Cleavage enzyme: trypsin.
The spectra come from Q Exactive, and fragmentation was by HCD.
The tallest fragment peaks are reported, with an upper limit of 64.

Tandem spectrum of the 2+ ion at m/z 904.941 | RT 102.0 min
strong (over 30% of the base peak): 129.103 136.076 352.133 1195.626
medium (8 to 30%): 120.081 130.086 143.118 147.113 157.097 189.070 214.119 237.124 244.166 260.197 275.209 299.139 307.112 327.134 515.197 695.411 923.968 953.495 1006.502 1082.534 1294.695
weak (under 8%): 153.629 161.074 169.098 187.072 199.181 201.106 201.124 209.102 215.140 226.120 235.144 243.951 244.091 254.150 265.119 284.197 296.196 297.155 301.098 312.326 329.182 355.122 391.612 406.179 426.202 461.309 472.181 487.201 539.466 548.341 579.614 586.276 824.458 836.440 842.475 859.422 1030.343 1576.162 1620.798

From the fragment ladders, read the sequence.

For the precursor at m/z 904.941 in charge state 2+, the neutral mass is 1807.867 Da.

From a start of water plus a proton (19.018), the y ions read from the C-terminal end:
y1 147.113: +128.095 = K
y2 275.209: +128.096 = K
y4 461.309: +186.100 = a gap that fits S + V (order open)
y5 548.341: +87.032 = S
y6 695.411: +147.070 = F
y7 824.458: +129.047 = E
y8 953.495: +129.037 = E
y9 1082.534: +129.039 = E
y10 1195.626: +113.092 = L/I
y11 1294.695: +99.069 = V
From the final y ion to the full peptide (MH+): 514.18 = a gap, left open

b series from the N-terminal end, starting value H+ (1.007):
b2 189.070: +188.063 = a gap that fits G + M, or S + T (order open)
b3 352.133: +163.063 = Y
b4 515.197: +163.064 = Y

What the steps support is {188.063}YYVLEEEFS{186.100}KK; they leave the rest open. L = Leu or Ile.

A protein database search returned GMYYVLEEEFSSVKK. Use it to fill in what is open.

- GM: calculated 188.062, observed 188.063
- SV: calculated 186.100, observed 186.100
Calculated mass 1807.870 Da; observed 1807.867 Da.

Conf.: confident, 99%
What each peak is: 120.081 immonium F, 129.103 y1-H2O, 130.086 y1-NH3, 136.076 immonium Y, 147.113 y1, 161.074 a2, 189.070 b2, 275.209 y2, 299.139 int. YY-CO, 327.134 int. YY, 352.133 b3, 426.202 int. YYV, 461.309 y4, 487.201 a4, 515.197 b4, 548.341 y5, 695.411 y6, 824.458 y7, 953.495 y8, 1082.534 y9, 1195.626 y10, 1294.695 y11